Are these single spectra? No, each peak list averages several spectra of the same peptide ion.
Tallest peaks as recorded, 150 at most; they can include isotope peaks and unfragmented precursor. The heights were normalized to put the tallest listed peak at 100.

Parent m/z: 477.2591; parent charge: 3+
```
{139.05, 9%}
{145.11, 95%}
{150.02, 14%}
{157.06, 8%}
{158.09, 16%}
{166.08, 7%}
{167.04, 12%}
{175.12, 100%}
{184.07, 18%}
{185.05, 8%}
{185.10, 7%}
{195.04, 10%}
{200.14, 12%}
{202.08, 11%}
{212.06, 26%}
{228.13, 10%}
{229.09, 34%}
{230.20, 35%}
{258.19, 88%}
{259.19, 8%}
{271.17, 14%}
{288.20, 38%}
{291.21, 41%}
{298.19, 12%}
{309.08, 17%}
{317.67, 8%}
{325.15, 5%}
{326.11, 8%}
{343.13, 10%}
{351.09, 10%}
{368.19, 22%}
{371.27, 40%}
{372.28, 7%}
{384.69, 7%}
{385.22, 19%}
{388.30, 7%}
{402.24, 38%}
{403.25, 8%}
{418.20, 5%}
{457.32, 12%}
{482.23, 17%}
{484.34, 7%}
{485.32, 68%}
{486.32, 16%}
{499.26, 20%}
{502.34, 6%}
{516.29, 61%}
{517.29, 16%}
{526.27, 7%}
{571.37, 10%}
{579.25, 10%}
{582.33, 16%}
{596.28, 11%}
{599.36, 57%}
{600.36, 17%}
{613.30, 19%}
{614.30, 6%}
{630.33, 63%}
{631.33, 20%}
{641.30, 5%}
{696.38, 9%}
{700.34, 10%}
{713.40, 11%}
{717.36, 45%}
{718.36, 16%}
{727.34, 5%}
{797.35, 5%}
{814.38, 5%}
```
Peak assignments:
175.12 y1 +R
288.20 y2 +I
402.24 y3 +N
516.29 y4 +N
630.33 y5 +N
717.36 y6 +S
258.19 b1 +[+144.1021]-I
371.27 b2 +L
485.32 b3 +N
599.36 b4 +N
713.40 b5 +N
158.09 y1-NH3
271.17 y2-NH3
385.22 y3-NH3
499.26 y4-NH3
613.30 y5-NH3
700.34 y6-NH3
814.38 y7-NH3
582.33 b4-NH3
696.38 b5-NH3
230.20 a1
457.32 a3
571.37 a4
184.07 int(NS-H2O)
200.14 int(LN-CO)
202.08 int(NS)
228.13 int(LN)
229.09 int(NN)
343.13 int(NNN)
145.11 whole tag
259.19 b1 isotope
372.28 b2 isotope
403.25 y3 isotope
486.32 b3 isotope
517.29 y4 isotope
600.36 b4 isotope
614.30 y5-NH3 isotope
631.33 y5 isotope
718.36 y6 isotope
Assignment: [+144.1021]-ILNNNSNNNIR (prob. 99%)
Modifications: an iTRAQ 4-plex tag on the N-terminus
Molecular formula: C55[13C]3H100N21[15N]O20
Theoretical neutral mass: 1428.7555 Da
Share of listed intensity explained: 78%
Order not fixed by the main ion series: none

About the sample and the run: The biological source of the sample is Plasmodium falciparum. The method of fragmentation was HCD.